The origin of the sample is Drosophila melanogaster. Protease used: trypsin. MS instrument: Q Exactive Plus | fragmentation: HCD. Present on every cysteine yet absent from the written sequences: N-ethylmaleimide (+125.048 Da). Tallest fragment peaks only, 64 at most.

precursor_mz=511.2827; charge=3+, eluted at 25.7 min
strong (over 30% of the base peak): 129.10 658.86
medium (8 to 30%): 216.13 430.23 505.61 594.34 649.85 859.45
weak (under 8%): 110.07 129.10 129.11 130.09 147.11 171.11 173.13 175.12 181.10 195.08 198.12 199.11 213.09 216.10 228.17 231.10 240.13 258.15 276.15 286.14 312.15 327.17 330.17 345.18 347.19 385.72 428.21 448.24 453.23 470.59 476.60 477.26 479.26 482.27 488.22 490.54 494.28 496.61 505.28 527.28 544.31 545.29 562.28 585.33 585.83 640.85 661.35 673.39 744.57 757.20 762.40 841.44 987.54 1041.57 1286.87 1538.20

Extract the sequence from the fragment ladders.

Neutral precursor mass: 1530.826 Da, from m/z 511.2827 at charge 3+.

Here is the y series, read from the C-terminus and starting from water plus a proton (19.018):
y1 147.11: +128.09 = K
y2 276.15: +129.04 = E
y3 347.19: +71.04 = A
y4 448.24: +101.05 = T
y5 562.28: +114.04 = N
y6 661.35: +99.07 = V
y7 762.40: +101.05 = T
y8 859.45: +97.05 = P
y9 987.54: +128.09 = K
MH+ exceeds the last y ion by 544.29, corresponding to residues not identified by this step

b series, reading in from the N-terminus, initial value a proton (1.007):
b2 216.13: +215.12 = perhaps K + S (order unknown)
b3 345.18: +129.05 = E
b5 545.29: +200.11 = perhaps L/I + S, or T + V (order unknown)
b6 673.39: +128.10 = K

These steps get as far as [gap 215.12]E[gap 200.11]KPTVNTAEK, leaving the gaps open.

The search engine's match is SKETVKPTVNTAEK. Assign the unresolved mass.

SK accounts for the 215.12 gap (calc. 215.127).
TV accounts for the 200.11 gap (calc. 200.116).
The whole peptide comes to 1530.825 Da, against 1530.826 measured.

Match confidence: 0.99
Peak annotations: 129.10 = y1-H2O; 658.86 = y12++; 859.45 = y8; 430.23 = y8++; 216.13 = b2; 649.85 = y12-H2O++; 594.34 = y11++; 505.61 = precursor-NH3+++; 505.28 = precursor-H2O+++; 545.29 = b5; 494.28 = y9++; 147.11 = y1; 198.12 = b2-H2O; 661.35 = y6; 130.09 = y1-NH3; 345.18 = b3; 762.40 = y7; 562.28 = y5; 228.17 = int. VK; 482.27 = y13+++; 841.44 = y8-H2O; 199.11 = b2-NH3; 527.28 = b5-H2O; 673.39 = b6; 213.09 = int. ET-H2O; 327.17 = b3-H2O; 987.54 = y9; 448.24 = y4; 258.15 = y2-H2O; 585.83 = y11-H2O++ 13C; 216.10 = int. NT; 276.15 = y2; 585.33 = y11-H2O++; 347.19 = y3; 231.10 = int. ET; 330.17 = y3-NH3; 385.72 = b7++; 428.21 = b4-H2O